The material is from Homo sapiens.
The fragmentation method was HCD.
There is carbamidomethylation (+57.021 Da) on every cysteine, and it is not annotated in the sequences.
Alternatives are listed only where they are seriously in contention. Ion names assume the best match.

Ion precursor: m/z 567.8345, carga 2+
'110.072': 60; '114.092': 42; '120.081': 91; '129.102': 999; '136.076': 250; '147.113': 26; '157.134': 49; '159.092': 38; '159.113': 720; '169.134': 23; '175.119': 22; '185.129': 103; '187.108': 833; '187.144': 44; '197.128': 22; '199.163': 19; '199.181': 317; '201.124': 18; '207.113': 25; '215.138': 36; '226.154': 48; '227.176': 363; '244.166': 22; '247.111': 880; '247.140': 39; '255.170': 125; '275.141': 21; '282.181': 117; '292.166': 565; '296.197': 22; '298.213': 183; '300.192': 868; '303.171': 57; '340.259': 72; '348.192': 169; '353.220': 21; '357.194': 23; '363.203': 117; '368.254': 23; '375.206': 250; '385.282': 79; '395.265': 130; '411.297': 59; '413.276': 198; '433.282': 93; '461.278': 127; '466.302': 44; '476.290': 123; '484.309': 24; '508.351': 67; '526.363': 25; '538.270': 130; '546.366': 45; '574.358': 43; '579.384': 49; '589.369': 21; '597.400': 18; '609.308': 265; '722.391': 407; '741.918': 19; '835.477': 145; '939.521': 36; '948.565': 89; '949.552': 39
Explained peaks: imm. Y 136.076, int(LA-CO) 157.134, a2 159.113, int(LA) 185.129, b2 187.108, int(LL-CO) 199.181, int(KP) 226.154, int(LL) 227.176, y2 247.111, b3-H2O 282.181, int(YK) 292.166, int(LLA) 298.213, b3 300.192, int(LLL) 340.259, int(LAY) 348.192, y3-H2O 357.194, int(AYK) 363.203, y3 375.206, a4 385.282, b4-H2O 395.265, int(LLLA) 411.297, b4 413.276, int(LLAY) 461.278, int(LAYK) 476.290, b5-H2O 508.351, b5 526.363, y4 538.270, b6-H2O 579.384, b6 597.400, y5 609.308, y6 722.391, y7 835.477, y8 948.565
Hits:
  SVLLLAYKPM [0.99]
Molecular formula: C54H91N11O13S; Calculated mass: 1133.6519 Da; Bond coverage: 7 of 9; Taxon: Homo sapiens; Neutral mass: 1133.654 Da; Residues whose order the peaks leave open: S1-V2, P9-M10